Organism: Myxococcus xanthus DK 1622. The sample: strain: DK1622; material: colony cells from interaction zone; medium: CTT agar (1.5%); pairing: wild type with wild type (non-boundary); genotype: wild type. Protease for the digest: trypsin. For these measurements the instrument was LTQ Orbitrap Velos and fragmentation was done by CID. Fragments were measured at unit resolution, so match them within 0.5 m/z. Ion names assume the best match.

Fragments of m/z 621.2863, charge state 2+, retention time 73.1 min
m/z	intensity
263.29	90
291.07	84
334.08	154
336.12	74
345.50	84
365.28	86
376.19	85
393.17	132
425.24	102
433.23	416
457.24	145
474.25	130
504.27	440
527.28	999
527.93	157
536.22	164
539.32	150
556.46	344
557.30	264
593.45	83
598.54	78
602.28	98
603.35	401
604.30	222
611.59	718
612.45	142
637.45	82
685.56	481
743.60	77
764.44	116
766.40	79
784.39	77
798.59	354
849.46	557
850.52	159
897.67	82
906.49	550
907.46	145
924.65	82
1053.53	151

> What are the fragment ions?
336.12 -> b3+, 365.28 -> a4+, 393.17 -> b4+, 425.24 -> y7++, 457.24 -> y4-NH3+, 474.25 -> y4+, 527.28 -> y9++, 637.45 -> y5+, 849.46 -> y7+, 850.52 -> y7+ M+1, 906.49 -> y8+, 907.46 -> y8+ M+1, 1053.53 -> y9+

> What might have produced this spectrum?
{"GMFGPDYELGR": 0.99}

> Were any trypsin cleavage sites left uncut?
It has none.

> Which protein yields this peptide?
Uncharacterized protein (MXAN_6751, Q1CXK5), residues 328 to 338.

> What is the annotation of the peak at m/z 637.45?
The ion y5+ gives the peak at m/z 637.45; it corresponds to the last 5 residues (YELGR), charge 1+.